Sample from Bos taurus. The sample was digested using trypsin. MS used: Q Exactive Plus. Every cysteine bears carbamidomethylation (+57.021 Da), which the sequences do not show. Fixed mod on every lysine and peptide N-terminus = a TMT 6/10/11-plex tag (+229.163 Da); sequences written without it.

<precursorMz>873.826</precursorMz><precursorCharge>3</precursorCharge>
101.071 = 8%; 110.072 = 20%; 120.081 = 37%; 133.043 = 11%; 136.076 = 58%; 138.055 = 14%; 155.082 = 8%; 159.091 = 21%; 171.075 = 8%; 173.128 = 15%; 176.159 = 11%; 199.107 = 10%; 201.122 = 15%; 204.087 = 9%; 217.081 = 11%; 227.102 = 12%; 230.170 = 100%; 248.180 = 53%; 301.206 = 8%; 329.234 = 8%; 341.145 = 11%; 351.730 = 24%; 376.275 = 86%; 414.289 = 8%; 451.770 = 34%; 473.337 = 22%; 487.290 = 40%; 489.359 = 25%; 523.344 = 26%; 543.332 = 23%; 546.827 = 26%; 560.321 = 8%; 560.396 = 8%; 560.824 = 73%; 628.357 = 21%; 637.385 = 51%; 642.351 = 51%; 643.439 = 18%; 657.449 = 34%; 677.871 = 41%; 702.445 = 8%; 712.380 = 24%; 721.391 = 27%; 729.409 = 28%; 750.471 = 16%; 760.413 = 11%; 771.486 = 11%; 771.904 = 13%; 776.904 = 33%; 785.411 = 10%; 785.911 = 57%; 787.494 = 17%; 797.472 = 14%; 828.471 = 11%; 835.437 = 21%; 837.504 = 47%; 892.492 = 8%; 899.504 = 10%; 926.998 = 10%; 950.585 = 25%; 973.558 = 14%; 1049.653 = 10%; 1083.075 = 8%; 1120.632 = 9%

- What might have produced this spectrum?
  KDAEAFYASEVLSINFK
Confidence: 99%

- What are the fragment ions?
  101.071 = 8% unassigned; 110.072 = 20% unassigned; 120.081 = 37% imm(F); 133.043 = 11% unassigned; 136.076 = 58% imm(Y); 138.055 = 14% unassigned; 155.082 = 8% unassigned; 159.091 = 21% unassigned; 171.075 = 8% unassigned; 173.128 = 15% int. LS-CO; 176.159 = 11% unassigned; 199.107 = 10% unassigned; 201.122 = 15% int. LS; 204.087 = 9% unassigned; 217.081 = 11% int. SE; 227.102 = 12% unassigned; 230.170 = 100% cleaved tag; 248.180 = 53% unassigned; 301.206 = 8% unassigned; 329.234 = 8% unassigned; 341.145 = 11% unassigned; 351.730 = 24% b(2)^2+; 376.275 = 86% y(1); 414.289 = 8% unassigned; 451.770 = 34% b(4)^2+; 473.337 = 22% unassigned; 487.290 = 40% b(5)^2+; 489.359 = 25% unassigned; 523.344 = 26% y(2); 543.332 = 23% unassigned; 546.827 = 26% unassigned; 560.321 = 8% unassigned; 560.396 = 8% unassigned; 560.824 = 73% b(6)^2+; 628.357 = 21% unassigned; 637.385 = 51% y(3); 642.351 = 51% b(7)^2+; 643.439 = 18% unassigned; 657.449 = 34% unassigned; 677.871 = 41% b(8)^2+; 702.445 = 8% b(2); 712.380 = 24% b(9)-H2O^2+; 721.391 = 27% b(9)^2+; 729.409 = 28% unassigned; 750.471 = 16% y(4); 760.413 = 11% unassigned; 771.486 = 11% unassigned; 771.904 = 13% unassigned; 776.904 = 33% b(10)-H2O^2+; 785.411 = 10% unassigned; 785.911 = 57% b(10)^2+; 787.494 = 17% unassigned; 797.472 = 14% unassigned; 828.471 = 11% unassigned; 835.437 = 21% b(11)^2+; 837.504 = 47% y(5); 892.492 = 8% unassigned; 899.504 = 10% unassigned; 926.998 = 10% b(13)-NH3^2+; 950.585 = 25% y(6); 973.558 = 14% b(5); 1049.653 = 10% y(7); 1083.075 = 8% unassigned; 1120.632 = 9% b(6)

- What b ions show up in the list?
  b2, b4, b5, b6, b7, b8, b9, b10 and b11.

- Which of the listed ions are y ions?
  y1, y2, y3, y4, y5, y6 and y7.

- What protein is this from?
  Endopin 2C (Q32T06), residues 149 to 165.